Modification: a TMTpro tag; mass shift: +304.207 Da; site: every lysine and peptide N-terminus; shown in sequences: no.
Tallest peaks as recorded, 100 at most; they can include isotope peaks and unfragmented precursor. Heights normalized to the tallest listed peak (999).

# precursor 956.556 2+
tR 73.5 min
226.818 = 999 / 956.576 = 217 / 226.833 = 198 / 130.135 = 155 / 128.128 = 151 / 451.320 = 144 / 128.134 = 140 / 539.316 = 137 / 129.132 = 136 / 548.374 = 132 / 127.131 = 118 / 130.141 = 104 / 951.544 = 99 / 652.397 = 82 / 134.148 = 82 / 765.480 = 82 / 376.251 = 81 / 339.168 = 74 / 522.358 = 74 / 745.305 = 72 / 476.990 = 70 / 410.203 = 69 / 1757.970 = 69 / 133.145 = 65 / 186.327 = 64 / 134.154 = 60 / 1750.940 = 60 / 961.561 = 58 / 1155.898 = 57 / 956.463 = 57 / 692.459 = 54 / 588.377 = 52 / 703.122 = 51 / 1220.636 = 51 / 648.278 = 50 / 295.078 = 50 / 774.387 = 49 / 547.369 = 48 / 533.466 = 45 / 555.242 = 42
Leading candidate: AYILGEGPDGIAK
Confidence: 0.99
PTMs: only the fixed ones
Elemental formula: C75[13C]14H144N16[15N]4O25
Calculated mass: 1911.0963 Da
Share of listed intensity explained: 43%
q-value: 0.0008
Order not fixed by the main ion series: G5-E6, G7-D9, G10-I11
Fragment matches: 127.131: reporter ion | 128.128: reporter ion | 128.134: reporter ion | 129.132: reporter ion | 130.135: reporter ion | 130.141: reporter ion | 133.145: reporter ion | 134.148: reporter ion | 134.154: reporter ion | 376.251: b1 | 451.320: y1 | 522.358: y2 | 539.316: b2 | 652.397: b3 | 692.459: y4 | 765.480: b4 | 951.544: b6 | 961.561: y7 | 1220.636: b9

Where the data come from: Proteolytic enzyme: trypsin. Instrument for these spectra: Orbitrap Fusion Lumos.